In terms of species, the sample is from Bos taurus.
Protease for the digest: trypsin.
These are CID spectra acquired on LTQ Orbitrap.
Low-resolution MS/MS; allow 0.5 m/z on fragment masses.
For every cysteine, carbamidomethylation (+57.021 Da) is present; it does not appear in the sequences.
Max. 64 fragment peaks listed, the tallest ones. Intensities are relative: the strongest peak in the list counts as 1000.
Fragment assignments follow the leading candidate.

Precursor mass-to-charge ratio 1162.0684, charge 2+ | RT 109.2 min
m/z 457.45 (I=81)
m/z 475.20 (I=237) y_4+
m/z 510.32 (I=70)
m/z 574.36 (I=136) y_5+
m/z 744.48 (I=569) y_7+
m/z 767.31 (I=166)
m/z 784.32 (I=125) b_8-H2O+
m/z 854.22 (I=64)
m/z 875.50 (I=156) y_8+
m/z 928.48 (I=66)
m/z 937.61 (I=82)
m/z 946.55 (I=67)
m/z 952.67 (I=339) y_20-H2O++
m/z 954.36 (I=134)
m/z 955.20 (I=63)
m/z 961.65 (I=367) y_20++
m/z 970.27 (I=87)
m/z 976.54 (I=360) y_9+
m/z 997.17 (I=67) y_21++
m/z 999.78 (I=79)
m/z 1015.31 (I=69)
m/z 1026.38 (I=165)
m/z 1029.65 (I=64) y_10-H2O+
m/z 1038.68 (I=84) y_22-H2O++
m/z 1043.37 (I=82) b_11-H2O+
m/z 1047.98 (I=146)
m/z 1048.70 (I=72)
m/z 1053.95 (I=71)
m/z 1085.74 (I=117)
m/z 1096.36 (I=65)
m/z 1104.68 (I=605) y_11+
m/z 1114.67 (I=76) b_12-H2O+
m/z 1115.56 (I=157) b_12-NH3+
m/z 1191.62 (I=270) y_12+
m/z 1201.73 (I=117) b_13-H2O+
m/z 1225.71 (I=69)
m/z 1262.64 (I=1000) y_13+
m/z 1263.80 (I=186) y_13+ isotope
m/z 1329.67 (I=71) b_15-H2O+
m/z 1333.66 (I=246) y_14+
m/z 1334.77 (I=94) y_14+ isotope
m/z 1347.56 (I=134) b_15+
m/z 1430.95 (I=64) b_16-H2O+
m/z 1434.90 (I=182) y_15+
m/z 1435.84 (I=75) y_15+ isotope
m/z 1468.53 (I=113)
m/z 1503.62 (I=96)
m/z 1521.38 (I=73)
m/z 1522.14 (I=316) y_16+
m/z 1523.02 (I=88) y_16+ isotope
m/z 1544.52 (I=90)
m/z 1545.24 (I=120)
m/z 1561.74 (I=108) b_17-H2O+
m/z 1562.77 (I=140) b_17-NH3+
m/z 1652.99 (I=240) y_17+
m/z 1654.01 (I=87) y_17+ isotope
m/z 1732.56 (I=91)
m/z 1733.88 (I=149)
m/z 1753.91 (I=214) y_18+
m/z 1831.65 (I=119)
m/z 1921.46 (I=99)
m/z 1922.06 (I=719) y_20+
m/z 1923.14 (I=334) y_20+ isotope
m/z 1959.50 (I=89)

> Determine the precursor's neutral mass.
(m/z − 1.00728) × 2 = 2322.122 Da.

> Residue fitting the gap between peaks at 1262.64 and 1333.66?
With a residue mass of 71.04, alanine (A) matches the gap of 71.02.

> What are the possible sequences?
QTTAPATMSTAASGATMGLVEQAK (99%)

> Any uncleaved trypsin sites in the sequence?
No missed cleavages.